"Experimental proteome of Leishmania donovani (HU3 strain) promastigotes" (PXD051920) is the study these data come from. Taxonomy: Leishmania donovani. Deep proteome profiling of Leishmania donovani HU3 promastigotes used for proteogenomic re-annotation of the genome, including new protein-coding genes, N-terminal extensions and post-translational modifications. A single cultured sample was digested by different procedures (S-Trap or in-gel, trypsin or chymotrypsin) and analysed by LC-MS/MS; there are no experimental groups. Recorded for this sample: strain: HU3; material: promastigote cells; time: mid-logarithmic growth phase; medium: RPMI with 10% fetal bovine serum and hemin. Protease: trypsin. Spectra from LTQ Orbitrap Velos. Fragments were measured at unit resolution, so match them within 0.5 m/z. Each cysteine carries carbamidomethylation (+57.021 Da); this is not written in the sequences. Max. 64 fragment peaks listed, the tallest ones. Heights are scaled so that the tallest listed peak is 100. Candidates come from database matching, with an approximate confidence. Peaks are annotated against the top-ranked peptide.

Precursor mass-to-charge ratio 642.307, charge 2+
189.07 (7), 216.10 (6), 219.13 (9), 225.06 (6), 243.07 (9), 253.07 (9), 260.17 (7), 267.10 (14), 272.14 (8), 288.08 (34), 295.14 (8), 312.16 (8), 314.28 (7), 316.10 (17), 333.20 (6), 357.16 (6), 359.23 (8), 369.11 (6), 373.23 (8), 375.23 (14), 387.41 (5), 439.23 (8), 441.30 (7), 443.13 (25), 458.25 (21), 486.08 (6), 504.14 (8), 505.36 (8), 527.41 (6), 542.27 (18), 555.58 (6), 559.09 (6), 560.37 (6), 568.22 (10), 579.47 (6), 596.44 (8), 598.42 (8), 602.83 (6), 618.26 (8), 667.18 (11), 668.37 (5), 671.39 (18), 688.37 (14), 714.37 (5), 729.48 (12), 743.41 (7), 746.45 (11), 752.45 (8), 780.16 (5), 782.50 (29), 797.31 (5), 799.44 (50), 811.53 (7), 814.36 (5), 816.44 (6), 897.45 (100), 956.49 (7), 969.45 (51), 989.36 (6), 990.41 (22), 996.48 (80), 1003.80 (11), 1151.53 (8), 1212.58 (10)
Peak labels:
* 897.45 = y7
* 996.48 = y8
* 288.08 = b3 or y2
* 782.50 = y6
* 375.23 = y3
* 667.18 = y5
* 359.23 = a4
* 504.14 = y4
* 189.07 = b2
* 260.17 = a3
* 357.16 = y3-H2O
* 369.11 = b4-H2O
* 387.41 = b4
* 668.37 = y5 M+1
* 780.16 = b7
Top candidate: MGVVDDYESIR (99%)
Bonds covered: 7 of 10; Observed mass: 1282.599 Da; Residues the ladder does not order: M1-G2, S9-R11